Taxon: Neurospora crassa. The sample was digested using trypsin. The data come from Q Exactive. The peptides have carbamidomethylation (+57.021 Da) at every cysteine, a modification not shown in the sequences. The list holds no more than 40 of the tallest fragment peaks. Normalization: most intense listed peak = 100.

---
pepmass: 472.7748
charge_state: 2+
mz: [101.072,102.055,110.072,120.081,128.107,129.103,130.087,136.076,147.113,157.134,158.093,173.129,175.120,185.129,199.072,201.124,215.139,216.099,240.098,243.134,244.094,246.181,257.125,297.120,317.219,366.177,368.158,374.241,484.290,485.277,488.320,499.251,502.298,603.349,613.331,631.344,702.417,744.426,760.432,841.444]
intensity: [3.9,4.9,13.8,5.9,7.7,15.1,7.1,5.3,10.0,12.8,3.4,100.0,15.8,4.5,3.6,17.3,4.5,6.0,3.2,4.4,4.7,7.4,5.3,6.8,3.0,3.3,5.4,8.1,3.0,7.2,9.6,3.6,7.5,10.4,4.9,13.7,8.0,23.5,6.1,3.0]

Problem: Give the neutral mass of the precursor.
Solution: Multiplying (m/z − 1.00728) by 2 gives a neutral mass of 943.535 Da.

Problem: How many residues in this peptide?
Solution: Its length is 9 residues.

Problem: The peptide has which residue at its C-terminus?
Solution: K, that is, lysine.

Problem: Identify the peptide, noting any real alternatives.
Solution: SILEQGAVK (confidence 0.99)

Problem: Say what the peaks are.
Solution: y1+ (147.113) | y2+ (246.181) | y3+ (317.219) | y4+ (374.241) | y5+ (502.298) | y6+ (631.344) | y7+ (744.426) | b2+ (201.124) | y1-H2O+ (129.103) | y1-NH3+ (130.087) | y5-NH3+ (485.277) | y6-H2O+ (613.331) | a2+ (173.129) | LE-CO internal (215.139) | LE internal (243.134) | QGA internal (257.125) | Imm-Q (101.072) | Imm-E (102.055)

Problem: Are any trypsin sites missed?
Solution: Zero.

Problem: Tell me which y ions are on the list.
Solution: y1, y2, y3, y4, y5, y6 and y7.